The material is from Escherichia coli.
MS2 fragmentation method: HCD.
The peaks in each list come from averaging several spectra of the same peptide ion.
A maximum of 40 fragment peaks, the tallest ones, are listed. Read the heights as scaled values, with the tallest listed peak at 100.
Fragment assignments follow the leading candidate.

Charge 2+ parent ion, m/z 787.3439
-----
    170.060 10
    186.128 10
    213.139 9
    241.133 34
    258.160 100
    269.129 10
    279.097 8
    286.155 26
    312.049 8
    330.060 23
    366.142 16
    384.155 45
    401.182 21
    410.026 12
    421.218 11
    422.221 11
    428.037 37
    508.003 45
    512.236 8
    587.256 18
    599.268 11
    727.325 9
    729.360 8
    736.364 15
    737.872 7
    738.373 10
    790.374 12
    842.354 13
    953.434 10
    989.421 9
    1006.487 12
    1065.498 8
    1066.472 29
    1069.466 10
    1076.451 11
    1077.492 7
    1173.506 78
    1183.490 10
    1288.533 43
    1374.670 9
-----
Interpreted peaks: 258.160: a_2 | 279.097: int(YD) | 286.155: b_2 | 401.182: b_3 | 512.236: y_4 | 587.256: y_10++ | 599.268: y_5 | 727.325: y_6 | 842.354: y_7 | 989.421: y_8 | 1076.451: y_9 | 1173.506: y_10 | 1288.533: y_11
Proposed peptide: WVDPSFDQSKYDS - firm, 99%
Mods: none | Monoisotopic mass: 1572.6733 Da | Bond coverage: 8 of 12 | Order taken from the database: W1-V2, K10-S13